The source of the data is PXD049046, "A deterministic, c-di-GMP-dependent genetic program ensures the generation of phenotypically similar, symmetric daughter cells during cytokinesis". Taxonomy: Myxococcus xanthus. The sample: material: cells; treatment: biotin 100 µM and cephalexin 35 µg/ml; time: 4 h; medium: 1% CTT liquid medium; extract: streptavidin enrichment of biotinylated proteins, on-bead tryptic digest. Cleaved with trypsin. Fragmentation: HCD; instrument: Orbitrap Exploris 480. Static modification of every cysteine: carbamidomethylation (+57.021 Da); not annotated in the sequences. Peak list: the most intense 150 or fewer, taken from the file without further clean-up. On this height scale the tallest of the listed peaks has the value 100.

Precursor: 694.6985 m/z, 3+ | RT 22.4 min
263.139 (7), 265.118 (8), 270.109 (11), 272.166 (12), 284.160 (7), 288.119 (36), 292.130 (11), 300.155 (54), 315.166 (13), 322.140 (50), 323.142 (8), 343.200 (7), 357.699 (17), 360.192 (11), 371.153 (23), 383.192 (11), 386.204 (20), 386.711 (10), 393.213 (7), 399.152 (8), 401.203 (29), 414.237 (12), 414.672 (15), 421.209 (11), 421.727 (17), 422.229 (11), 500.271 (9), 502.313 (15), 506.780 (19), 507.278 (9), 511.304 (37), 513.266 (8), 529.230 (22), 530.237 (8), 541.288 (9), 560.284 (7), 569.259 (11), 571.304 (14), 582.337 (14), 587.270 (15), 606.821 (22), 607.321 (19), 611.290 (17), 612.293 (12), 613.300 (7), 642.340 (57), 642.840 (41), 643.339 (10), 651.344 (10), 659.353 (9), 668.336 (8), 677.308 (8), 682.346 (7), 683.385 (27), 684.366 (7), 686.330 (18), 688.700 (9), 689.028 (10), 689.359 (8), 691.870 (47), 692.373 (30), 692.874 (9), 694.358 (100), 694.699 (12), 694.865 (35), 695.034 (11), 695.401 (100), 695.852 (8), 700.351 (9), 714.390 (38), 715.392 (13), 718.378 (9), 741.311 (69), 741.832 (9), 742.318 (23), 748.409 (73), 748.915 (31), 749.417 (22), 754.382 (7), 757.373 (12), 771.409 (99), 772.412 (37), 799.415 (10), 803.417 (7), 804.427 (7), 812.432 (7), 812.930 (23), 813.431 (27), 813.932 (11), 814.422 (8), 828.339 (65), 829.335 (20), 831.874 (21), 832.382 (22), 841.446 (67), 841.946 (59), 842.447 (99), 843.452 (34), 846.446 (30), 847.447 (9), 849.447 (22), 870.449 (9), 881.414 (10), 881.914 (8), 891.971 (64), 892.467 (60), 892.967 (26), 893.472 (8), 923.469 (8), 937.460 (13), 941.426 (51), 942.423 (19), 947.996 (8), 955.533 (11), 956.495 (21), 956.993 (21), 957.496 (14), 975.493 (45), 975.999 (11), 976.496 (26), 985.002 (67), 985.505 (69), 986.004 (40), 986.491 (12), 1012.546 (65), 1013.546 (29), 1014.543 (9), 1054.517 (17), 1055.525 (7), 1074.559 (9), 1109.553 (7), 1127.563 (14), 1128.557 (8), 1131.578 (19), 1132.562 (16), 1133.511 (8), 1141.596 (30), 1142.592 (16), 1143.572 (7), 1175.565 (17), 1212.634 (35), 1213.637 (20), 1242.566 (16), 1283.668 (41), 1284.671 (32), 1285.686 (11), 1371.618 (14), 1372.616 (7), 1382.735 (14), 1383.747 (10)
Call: LGETGELVAAEGLAGPDQAKR
Est. probability: 99%
Modified residues: none
Formula: C88H148N26O32
Precursor error: -0.8 ppm
Backbone bonds with an ion: 16 of 20
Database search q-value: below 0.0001
From protein: DGPF domain protein (MXAN_5411, Q1D1B5)
Residues: 33-53
Organism: Myxococcus xanthus
Peaks accounted for:
| m/z | ion |
|---|---|
| 270.11 | internal GPD |
| 288.12 | internal GET |
| 300.16 | b3+ |
| 357.70 | y6++ |
| 383.19 | b4-H2O+ |
| 386.20 | y7++ |
| 401.20 | b4+ |
| 421.73 | y8++ |
| 422.23 | y8++ iso1 |
| 502.31 | y4+ |
| 506.78 | y10++ |
| 507.28 | y10++ iso1 |
| 569.26 | b6-H2O+ |
| 571.30 | y11++ |
| 587.27 | b6+ |
| 606.82 | y12++ |
| 607.32 | y12++ iso1 |
| 642.34 | y13++ |
| 642.84 | y13++ iso1 |
| 643.34 | y13++ iso2 |
| 682.35 | b7-H2O+ |
| 688.70 | prec-H2O+++ |
| 689.03 | prec-H2O+++ iso1 |
| 689.36 | prec-H2O+++ iso2 |
| 691.87 | y14++ |
| 692.37 | y14++ iso1 |
| 692.87 | y14++ iso2 |
| 694.70 | prec+++ |
| 695.03 | prec+++ iso1 |
| 700.35 | b7+ |
| 714.39 | y6+ |
| 715.39 | y6+ iso1 |
| 748.41 | y15++ |
| 748.92 | y15++ iso1 |
| 749.42 | y15++ iso2 |
| 754.38 | y7-NH3+ |
| 771.41 | y7+ |
| 772.41 | y7+ iso1 |
| 799.42 | b8+ |
| 812.93 | y16++ |
| 813.43 | y16++ iso1 |
| 813.93 | y16++ iso2 |
| 841.45 | y17++ |
| 841.95 | y17++ iso1 |
| 842.45 | y8+ |
| 843.45 | y8+ iso1 |
| 870.45 | b9+ |
| 891.97 | y18++ |
| 892.47 | y18++ iso1 |
| 892.97 | y18++ iso2 |
| 893.47 | y18++ iso3 |
| 923.47 | b10-H2O+ |
| 955.53 | y9+ |
| 956.50 | y19++ |
| 956.99 | y19++ iso1 |
| 957.50 | y19++ iso2 |
| 985.00 | y20++ |
| 985.51 | y20++ iso1 |
| 986.00 | y20++ iso2 |
| 1012.55 | y10+ |
| 1013.55 | y10+ iso1 |
| 1014.54 | y10+ iso2 |
| 1109.55 | b12-H2O+ |
| 1127.56 | b12+ |
| 1128.56 | b12+ iso1 |
| 1141.60 | y11+ |
| 1142.59 | y11+ iso1 |
| 1212.63 | y12+ |
| 1213.64 | y12+ iso1 |
| 1283.67 | y13+ |
| 1284.67 | y13+ iso1 |
| 1382.74 | y14+ |
| 1383.75 | y14+ iso1 |